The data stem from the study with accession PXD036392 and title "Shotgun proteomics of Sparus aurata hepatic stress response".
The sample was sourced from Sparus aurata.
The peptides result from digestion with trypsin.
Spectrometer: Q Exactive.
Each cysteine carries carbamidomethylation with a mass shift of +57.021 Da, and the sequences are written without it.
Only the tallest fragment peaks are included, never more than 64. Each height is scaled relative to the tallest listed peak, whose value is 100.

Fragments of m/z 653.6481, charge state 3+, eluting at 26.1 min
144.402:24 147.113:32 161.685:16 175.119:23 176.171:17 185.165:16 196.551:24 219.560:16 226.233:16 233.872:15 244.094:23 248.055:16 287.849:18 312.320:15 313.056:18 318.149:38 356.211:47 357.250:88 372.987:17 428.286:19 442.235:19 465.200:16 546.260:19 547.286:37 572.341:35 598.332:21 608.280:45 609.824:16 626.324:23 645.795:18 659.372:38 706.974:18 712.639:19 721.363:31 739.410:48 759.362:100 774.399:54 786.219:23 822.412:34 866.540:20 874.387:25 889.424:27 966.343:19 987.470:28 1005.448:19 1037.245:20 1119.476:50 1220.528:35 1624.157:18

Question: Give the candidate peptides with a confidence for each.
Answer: RKPDEITDDDDSGSAPLK 99%

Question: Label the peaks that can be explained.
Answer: 357.250 y3, 774.399 y8, 1119.476 y11, 739.410 b6, 659.372 y7, 572.341 y6, 1220.528 y12, 147.113 y1, 889.424 y9, 626.324 b5, 598.332 a5, 428.286 y4